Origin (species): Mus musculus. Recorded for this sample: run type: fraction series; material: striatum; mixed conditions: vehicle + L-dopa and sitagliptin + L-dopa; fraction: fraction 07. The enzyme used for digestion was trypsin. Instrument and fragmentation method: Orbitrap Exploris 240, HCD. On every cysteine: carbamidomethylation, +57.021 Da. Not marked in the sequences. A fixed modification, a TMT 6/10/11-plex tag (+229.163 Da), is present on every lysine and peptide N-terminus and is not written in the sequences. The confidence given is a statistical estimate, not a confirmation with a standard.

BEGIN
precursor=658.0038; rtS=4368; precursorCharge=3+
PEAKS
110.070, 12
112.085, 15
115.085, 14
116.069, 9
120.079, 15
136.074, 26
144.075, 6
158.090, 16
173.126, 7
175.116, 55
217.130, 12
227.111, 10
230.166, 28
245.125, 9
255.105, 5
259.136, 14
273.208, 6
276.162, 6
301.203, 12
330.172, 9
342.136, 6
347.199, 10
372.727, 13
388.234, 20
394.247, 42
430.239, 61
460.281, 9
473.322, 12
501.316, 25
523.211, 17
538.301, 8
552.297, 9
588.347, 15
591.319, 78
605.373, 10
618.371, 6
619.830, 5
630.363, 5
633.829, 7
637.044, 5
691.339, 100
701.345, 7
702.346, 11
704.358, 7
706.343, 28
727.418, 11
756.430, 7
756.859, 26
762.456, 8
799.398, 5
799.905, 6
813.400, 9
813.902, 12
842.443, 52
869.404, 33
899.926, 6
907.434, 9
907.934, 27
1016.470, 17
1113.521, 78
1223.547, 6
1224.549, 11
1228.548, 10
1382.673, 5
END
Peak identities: 175.116: y1 +R | 276.162: y2 +T | 347.199: y3 +A | 460.281: y4 +L | 591.319: y5 +M | 706.343: y6 +D | 869.404: y7 +Y | 1016.470: y8 +F | 1113.521: y9 +P | 1228.548: y10 +D | 301.203: b1 +A | 388.234: b2 +S | 501.316: b3 +I | 588.347: b4 +S | 372.727: b5 2+ +R | 430.239: b6 2+ +D | 552.297: b8 2+ +PF | 633.829: b9 2+ +Y | 691.339: b10 2+ +D | 756.859: b11 2+ +M | 813.400: b12 2+ +L | 158.090: y1-NH3 | 259.136: y2-NH3 | 330.172: y3-NH3 | 727.418: b5-NH3 | 842.443: b6-NH3 | 273.208: a1 | 473.322: a3 | 217.130: internal PF-CO | 245.125: internal PF | 523.211: internal DPFY | 112.085: imm. R-NH3 | 120.079: imm. F | 136.074: imm. Y | 230.166: tag ion | 813.902: b12 2+ M+1
Proposed peptide: ASISRDPFYDMLATR (prob. 0.99)
PTMs: only the fixed ones; Chemical formula: C84[13C]4H139N22[15N]O26S; Theoretical neutral mass: 1971.0087 Da; Intensity explained: 77%; Species: Mus musculus; Neutral mass: 1970.990 Da; Residues the ladder does not order: none